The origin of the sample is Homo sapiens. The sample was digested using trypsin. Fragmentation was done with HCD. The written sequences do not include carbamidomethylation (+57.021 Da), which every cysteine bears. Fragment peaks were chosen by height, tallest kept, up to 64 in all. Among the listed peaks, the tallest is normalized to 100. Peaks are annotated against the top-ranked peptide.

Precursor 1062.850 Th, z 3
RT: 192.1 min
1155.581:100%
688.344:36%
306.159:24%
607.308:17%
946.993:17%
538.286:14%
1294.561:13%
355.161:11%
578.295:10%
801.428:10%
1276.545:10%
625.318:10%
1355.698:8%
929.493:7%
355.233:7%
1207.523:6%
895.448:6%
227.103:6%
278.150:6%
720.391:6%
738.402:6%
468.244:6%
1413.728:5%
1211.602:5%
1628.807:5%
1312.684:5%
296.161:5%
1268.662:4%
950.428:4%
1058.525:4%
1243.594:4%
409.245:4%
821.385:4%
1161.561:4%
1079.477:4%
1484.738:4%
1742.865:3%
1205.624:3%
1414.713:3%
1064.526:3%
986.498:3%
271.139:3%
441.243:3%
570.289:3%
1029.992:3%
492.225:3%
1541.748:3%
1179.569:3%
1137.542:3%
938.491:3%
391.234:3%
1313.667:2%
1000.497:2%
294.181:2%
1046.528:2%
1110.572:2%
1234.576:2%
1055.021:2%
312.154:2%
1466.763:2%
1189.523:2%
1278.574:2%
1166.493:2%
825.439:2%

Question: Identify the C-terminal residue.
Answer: Arginine, i.e. R.

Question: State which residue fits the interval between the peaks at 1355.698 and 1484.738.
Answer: The two peaks differ by 129.040; this matches glutamate (E), residue mass 129.043.

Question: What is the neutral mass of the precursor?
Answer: 3185.528 Da, calculated as (m/z − 1.00728) × 3.

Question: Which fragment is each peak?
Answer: {"y2 +MR": 306.159, "y4 +AD": 492.225, "y6 +PV": 688.344, "y7 +L": 801.428, "y8 +Q": 929.493, "y9 +E": 1058.525, "y10 +P": 1155.581, "y10^2+": 578.295, "y11 +L": 1268.662, "y12 +S": 1355.698, "y13 +E": 1484.738, "y17^2+": 946.993, "b3 +LLQ": 355.233, "b7": 821.385, "b8 +E": 950.428, "b9 +E": 1079.477, "b11 +GA": 1207.523, "b12 +S": 1294.561, "b11-H2O": 1189.523, "b12-H2O": 1276.545, "int(PE)": 227.103, "int(PPT-H2O)": 278.150, "int(PPT)": 296.161, "int(PEQ)": 355.161, "int(PPTL)": 409.245, "int(LPEQ)": 468.244, "int(PPTLE)": 538.286, "int(PPTLES)": 625.318}

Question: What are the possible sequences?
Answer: LLQYGDMEEGASPPTLESLPEQLPVADMR
ID confidence: firm, 99%

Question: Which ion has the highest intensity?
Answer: m/z 1155.581 is due to y10, that is, the last 10 residues (PEQLPVADMR), charge 1+.

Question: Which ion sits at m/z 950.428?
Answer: The signal at m/z 950.428 is annotated b8: the first 8 residues (LLQYGDME), charge 1+.